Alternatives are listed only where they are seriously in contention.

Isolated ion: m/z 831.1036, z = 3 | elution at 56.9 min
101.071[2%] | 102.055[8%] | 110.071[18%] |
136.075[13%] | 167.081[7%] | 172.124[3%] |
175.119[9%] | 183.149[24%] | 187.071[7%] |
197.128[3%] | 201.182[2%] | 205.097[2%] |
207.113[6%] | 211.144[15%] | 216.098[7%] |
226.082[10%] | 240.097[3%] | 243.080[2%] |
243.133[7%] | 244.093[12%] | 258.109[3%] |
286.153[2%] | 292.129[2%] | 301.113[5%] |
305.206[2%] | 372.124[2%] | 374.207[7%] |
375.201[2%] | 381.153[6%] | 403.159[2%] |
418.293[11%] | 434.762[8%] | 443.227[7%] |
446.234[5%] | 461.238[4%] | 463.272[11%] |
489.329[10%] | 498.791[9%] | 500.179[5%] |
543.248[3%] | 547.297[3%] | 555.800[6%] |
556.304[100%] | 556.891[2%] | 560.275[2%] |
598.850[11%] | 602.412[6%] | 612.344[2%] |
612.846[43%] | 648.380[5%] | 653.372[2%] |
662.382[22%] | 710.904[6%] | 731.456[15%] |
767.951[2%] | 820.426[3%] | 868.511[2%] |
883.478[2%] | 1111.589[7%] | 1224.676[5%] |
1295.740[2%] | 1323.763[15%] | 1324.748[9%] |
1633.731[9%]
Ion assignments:
b8^2: 556.304
b9^2: 612.846
PI-CO internal: 183.149
b10^2: 662.382
immonium H: 110.071
PI internal: 211.144
b10: 1323.763
b4: 731.456
immonium Y: 136.075
EN internal: 244.093
b1: 418.293
b6^2: 463.272
EN-H2O internal: 226.082
b2: 489.329
b7^2: 498.791
immonium E: 102.055
b5^2: 434.762
AD internal: 187.071
EN-CO internal: 216.098
b8: 1111.589
y2-H2O: 243.133
PIY internal: 374.207
b11^2: 710.904
b3: 602.412
HGAD internal: 381.153
b9: 1224.676
GEN internal: 301.113
PIYS internal: 461.238
VP internal: 197.128
b8-H2O^2: 547.297
y5-H2O: 543.248
b10-H2O^2: 653.372
FG internal: 205.097
SFG internal: 292.129
b14-H2O^2: 883.478
b5: 868.511
Sequences that fit:
  (+304.21)-LAIEHGADLVPIYSFGENEL	high, 99%
Mods: an iTRAQ 8-plex tag on the N-terminus; Formula: C107[13C]7H175N26[15N]O35; Share of listed intensity explained: 79%; Taxon: Ctenopharyngodon idella; Neutral mass: 2490.289 Da; Specificity: one end was not made by the enzyme; Residues the ladder does not order: I12-L20

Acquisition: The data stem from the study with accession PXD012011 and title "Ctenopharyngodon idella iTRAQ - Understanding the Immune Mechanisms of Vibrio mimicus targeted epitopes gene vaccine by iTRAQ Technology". Species: Ctenopharyngodon idella. Grass carp were immunised with a targeted-epitope gene vaccine against Vibrio mimicus and the host proteome was compared with a control using iTRAQ labelling. The samples were the same as those used for RNA sequencing. Proteolysis was carried out with trypsin. Spectra from Q Exactive.